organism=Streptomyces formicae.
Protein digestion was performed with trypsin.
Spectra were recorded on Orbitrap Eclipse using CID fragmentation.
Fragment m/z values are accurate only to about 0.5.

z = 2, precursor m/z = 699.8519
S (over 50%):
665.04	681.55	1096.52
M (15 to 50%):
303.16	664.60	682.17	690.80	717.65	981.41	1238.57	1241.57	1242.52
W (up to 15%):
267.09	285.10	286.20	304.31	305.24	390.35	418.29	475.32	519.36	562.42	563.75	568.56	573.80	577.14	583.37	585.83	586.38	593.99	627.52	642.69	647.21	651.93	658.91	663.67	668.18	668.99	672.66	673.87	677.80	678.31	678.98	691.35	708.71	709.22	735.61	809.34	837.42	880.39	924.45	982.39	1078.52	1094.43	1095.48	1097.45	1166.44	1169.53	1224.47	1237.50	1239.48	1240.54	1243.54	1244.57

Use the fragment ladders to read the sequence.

The neutral mass is 1397.689 Da for the 2+ precursor at m/z 699.8519.

y series, reading in from the C-terminus, initial value water plus a proton (19.018):
y2 303.16: +284.14 = possibly F + H, or H + M(+15.99), or Q + R
y4 519.36: +216.20 = possibly D + T, or E + S
y 837.42: +318.06 = an unread stretch
y 924.45: +87.03 = S
y 981.41: +56.96 = G
Remainder from the last y ion to MH+: 417.29 = L/I with the terminal +304.21

b ladder, starting at 1.007 for a proton, read from the N-terminus:
b2 475.32: +474.31 = possibly A + V, or G + L/I, after taking off the terminal +304.21
b3 562.42: +87.10 = S
b5 809.34: +246.92 = possibly C(+57.02) + S
b6 880.39: +71.05 = A
b8 1096.52: +216.13 = possibly D + T, or E + S
b9 1224.47: +127.95 = Q
Remaining mass between the last b ion and MH+ - H2O: 156.22 = R

Together the steps give (tmtpro)-LGS[246.92 Da]A[216.13 Da]QR, with each open stretch written as its mass. L is written for L/I.

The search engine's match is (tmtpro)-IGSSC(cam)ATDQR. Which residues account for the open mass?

Gap 246.92 -> SC(cam) (247.063)
Gap 216.13 -> TD (216.075)
Total: 1397.689 Da calculated, 1397.689 Da from the precursor.

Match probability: 99%
Annotation: y2-H2O+ (285.10), y2-NH3+ (286.20), y2+ (303.16), a1+ (390.35), b1+ or y3+ (418.29), b2+ (475.32), y4+ (519.36), b3+ (562.42), parent-H2O++ (690.80), b5+ (809.34), y7+ (837.42), b6+ (880.39), y8+ (924.45), y9+ (981.41), y9+ isotope (982.39), b8-H2O+ (1078.52), b8+ (1096.52), b8+ isotope (1097.45), b9+ (1224.47)